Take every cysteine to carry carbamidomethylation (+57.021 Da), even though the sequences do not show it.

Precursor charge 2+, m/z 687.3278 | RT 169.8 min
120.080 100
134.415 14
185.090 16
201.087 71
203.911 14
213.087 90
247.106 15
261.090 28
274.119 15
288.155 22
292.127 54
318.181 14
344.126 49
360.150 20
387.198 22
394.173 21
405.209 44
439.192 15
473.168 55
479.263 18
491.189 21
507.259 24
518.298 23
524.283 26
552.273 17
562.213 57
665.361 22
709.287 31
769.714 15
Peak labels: [(562.213, "y5"), (709.287, "y6 +F"), (292.127, "b3 +FSG"), (439.192, "b4 +F"), (552.273, "b5 +L"), (665.361, "b6 +L"), (201.087, "y2-H2O"), (274.119, "b3-H2O"), (524.283, "a5"), (185.090, "int PD-CO"), (213.087, "int PD"), (261.090, "int ME"), (318.181, "int GFL"), (344.126, "int PDM"), (360.150, "int FPD"), (405.209, "int SGFL"), (473.168, "int PDME"), (491.189, "int FPDM"), (120.080, "Imm-F")]
Best match: FSGFLLFPDMEA 85%
Modified residues: none
Elemental formula: C66H92N12O18S
Calculated mass: 1372.6373 Da
Intensity explained: 80%
Bonds covered: 5 of 11
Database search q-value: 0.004
From protein: Complement C1q subcomponent subunit B (C1QB, P02746)
Residues: 242-253
Precursor neutral mass: 1372.641 Da
Cleavage: one end was not made by the enzyme

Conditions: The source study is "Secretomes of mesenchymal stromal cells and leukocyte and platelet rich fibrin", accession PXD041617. Organism of origin: Homo sapiens. The proteins had been digested by trypsin. Fragmentation was carried out by HCD, with LTQ Orbitrap Elite as the instrument.